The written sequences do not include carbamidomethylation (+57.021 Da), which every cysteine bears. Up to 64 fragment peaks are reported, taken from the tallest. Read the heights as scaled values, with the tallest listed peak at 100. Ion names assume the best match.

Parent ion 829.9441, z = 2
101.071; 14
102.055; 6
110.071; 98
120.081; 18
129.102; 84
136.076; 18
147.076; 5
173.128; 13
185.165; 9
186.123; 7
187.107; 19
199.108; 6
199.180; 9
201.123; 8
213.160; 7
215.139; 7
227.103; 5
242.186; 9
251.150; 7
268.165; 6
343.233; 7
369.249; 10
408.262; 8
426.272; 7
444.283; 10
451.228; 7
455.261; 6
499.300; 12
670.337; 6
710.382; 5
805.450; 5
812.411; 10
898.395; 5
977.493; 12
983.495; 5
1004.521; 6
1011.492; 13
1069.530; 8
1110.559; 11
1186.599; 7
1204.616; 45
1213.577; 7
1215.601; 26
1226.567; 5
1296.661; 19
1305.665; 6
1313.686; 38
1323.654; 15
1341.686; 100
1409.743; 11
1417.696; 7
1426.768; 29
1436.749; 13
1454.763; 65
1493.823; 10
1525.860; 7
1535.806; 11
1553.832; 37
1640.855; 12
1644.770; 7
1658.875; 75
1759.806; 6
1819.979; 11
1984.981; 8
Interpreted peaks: 110.071 Imm-H, 136.076 Imm-Y, 185.165 internal-LV-28, 187.107 y2-18, 199.108 internal-TP, 213.160 internal-LV, 215.139 internal-LT, 242.186 b2, 251.150 internal-HL, 343.233 b3, 426.272 b4-18, 444.283 b4, 455.261 y4, 805.450 b7, 977.493 b9, 1204.616 b11, 1215.601 y11, 1313.686 a12, 1341.686 b12, 1417.696 y13, 1426.768 a13, 1436.749 b13-18, 1454.763 b13, 1553.832 b14, 1658.875 precursor
Peptide call: KLTTPTYGDLNHLVS (confidence 99%)
Elemental formula: C74H119N19O24 | Error: +3.7 ppm | Share of listed intensity explained: 61% | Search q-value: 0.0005 | Order not shown by the fragments: K1-L2, P5-Y7, G8-D9, L10-N11

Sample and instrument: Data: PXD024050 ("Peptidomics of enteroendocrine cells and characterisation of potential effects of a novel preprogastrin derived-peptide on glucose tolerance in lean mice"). The biological material was derived from Mus musculus. Take into account that no protease digestion was applied to these peptides. Instrument: Q Exactive.